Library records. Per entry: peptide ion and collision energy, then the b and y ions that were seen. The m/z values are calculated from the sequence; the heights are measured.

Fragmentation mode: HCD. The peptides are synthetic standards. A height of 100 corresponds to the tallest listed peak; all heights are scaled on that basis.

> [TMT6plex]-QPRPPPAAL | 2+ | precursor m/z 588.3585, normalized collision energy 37
132.102 10 [y1+], 203.139 18 [y2+], 354.721 4 [b4++], 358.229 100 [b1+], 371.229 11 [y4+]
403.248 11 [b5++], 451.774 17 [b6++], 468.282 34 [y5+], 487.293 40 [b7++], 522.811 33 [b8++]
565.334 72 [y6+], 611.383 23 [b3+], 818.488 78 [y8+], 973.578 7 [b7+]

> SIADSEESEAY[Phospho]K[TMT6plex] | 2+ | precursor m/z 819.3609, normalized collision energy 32
201.123 48 [b2+], 272.160 10 [b3+], 376.276 35 [y1+], 387.187 13 [b4+], 619.305 46 [y2+]
690.343 86 [y3+], 732.305 10 [b7+], 906.417 100 [y5+], 1035.460 33 [y6+], 1164.502 12 [y7+]
1251.534 25 [y8+], 1366.561 18 [y9+], 1437.598 18 [y10+]

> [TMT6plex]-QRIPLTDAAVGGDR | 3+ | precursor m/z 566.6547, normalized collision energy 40
175.119 89 [y1+], 252.132 1 [y5++], 257.669 50 [b2++], 290.146 2 [y2+], 314.211 5 [b3++]
347.167 4 [y3+], 358.229 10 [b1+], 362.737 10 [b4++], 404.189 33 [y4+], 419.279 8 [b5++]
469.803 6 [b6++], 503.257 25 [y5+], 514.330 10 [b2+], 527.316 100 [b7++], 562.835 40 [b8++]
574.294 25 [y6+], 598.353 40 [b9++], 627.414 2 [b3+], 645.331 70 [y7+], 647.888 5 [b10++]
670.868 2 [y13++], 676.398 4 [b11++], 704.909 3 [b12++], 724.467 1 [b4+], 760.358 22 [y8+]
762.423 11 [b13++], 837.551 2 [b5+], 861.406 28 [y9+], 974.490 9 [y10+], 1053.625 11 [b7+]
1071.543 29 [y11+], 1124.662 4 [b8+], 1184.627 7 [y12+], 1195.700 6 [b9+]

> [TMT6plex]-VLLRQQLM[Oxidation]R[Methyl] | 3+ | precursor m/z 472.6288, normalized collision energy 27
189.135 99 [y1+], 329.239 25 [b1+], 336.170 14 [y2+], 353.189 12 [y5++], 356.258 100 [b4++]
420.287 23 [b5++], 442.323 48 [b2+], 449.254 41 [y3+], 484.316 44 [b6++], 540.858 50 [b7++]
544.324 12 [y8++], 555.407 42 [b3+], 577.313 23 [y4+], 614.376 82 [b8++], 705.371 31 [y5+]

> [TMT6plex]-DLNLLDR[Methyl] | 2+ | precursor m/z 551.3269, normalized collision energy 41
189.135 100 [y1+], 304.162 7 [y2+], 345.197 31 [b1+], 417.246 4 [y3+], 458.281 15 [b2+]
530.330 5 [y4+], 572.324 56 [b3+], 644.373 5 [y5+], 685.408 28 [b4+], 757.457 24 [y6+]
798.492 6 [b5+], 913.519 15 [b6+]

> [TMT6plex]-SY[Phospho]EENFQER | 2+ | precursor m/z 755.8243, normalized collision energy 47
175.119 100 [y1+], 304.162 17 [y2+], 317.202 36 [b1+], 432.220 10 [y3+], 560.232 21 [b2+]
579.289 11 [y4+], 689.274 22 [b3+], 693.331 11 [y5+], 818.317 15 [b4+], 822.374 6 [y6+]
932.360 17 [b5+], 951.417 2 [y7+], 1079.428 2 [b6+]

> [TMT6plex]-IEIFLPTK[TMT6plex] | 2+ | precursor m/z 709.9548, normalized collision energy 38
343.254 29 [b1+], 376.276 27 [y1+], 472.297 56 [b2+], 477.323 4 [y2+], 574.376 100 [y3+]
585.381 31 [b3+], 687.460 25 [y4+], 732.449 52 [b4+], 834.529 19 [y5+], 845.533 39 [b5+]
947.613 10 [y6+], 1043.634 1 [b7+], 1076.655 12 [y7+]

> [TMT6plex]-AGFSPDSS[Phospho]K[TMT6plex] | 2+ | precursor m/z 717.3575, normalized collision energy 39
301.207 78 [b1+], 358.229 68 [b2+], 376.276 79 [y1+], 505.297 100 [b3+], 592.329 100 [b4+]
689.382 5 [b5+], 804.409 98 [b6+], 891.441 8 [b7+]